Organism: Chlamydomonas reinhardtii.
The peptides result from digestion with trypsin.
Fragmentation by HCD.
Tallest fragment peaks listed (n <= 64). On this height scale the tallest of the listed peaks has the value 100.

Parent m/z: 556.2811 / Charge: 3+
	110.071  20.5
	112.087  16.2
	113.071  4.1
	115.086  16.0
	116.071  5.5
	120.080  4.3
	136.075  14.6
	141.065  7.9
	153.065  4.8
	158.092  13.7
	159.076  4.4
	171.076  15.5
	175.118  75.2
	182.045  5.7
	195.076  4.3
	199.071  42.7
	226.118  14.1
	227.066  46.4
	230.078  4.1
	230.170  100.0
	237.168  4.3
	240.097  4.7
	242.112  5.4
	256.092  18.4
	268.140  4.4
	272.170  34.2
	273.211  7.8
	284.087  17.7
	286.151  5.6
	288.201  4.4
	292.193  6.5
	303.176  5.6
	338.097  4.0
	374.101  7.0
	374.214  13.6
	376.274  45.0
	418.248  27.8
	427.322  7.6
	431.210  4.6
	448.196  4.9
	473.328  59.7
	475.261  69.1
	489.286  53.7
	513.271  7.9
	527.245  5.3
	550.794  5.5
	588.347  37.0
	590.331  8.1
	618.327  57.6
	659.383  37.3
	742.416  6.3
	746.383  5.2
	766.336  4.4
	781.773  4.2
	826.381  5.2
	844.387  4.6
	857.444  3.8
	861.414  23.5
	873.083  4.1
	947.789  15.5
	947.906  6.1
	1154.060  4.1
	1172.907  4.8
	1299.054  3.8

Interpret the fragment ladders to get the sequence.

The uncharged mass of the precursor at m/z 556.2811 (3+) is 1665.821 Da.

From the C-terminus, the y series, with water plus one proton (19.018) as its origin:
y1 175.118: +156.100 = R
y2 303.176: +128.058 = Q
y3 374.214: +71.038 = A
y4 475.261: +101.047 = T
y5 588.347: +113.086 = L/I
y6 659.383: +71.036 = A
Taking the last y ion from MH+ leaves 1007.45 = unidentified residues

In the b series, reading runs from the N-terminus and begins at a proton (1.007):
b2 418.248: +417.241 = possibly G + M, or S + T, after taking off the terminal +229.16
b3 489.286: +71.038 = A
b4 618.327: +129.041 = E
b5 746.383: +128.056 = Q
b6 861.414: +115.031 = D

Across the two ladders, b 861.414 to the complement of y 659.383: 147.04 = M(+15.99)

These singly charged ions give only part of the sequence: [gap 417.241]AEQDM(ox)ALTAQR. Any L could be I.

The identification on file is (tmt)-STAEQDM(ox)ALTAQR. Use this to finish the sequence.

417.241 = (tmt)-ST (calculated 417.243)
Peptide mass: 1665.819 Da (calculated).

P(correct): 0.99
Interpreted peaks:
whole tag 230.170
y1 175.118
y4 475.261
b4 618.327
b3 489.286
y6 659.383
y5 588.347
b2 418.248
b6 861.414
imm. R-NH3 112.087
y1-NH3 158.092
y3 374.214
a4 590.331
y7-CH4SO 742.416
y2-NH3 286.151
y2 303.176
b5 746.383
b6-NH3 844.387
y8-CH4SO 857.444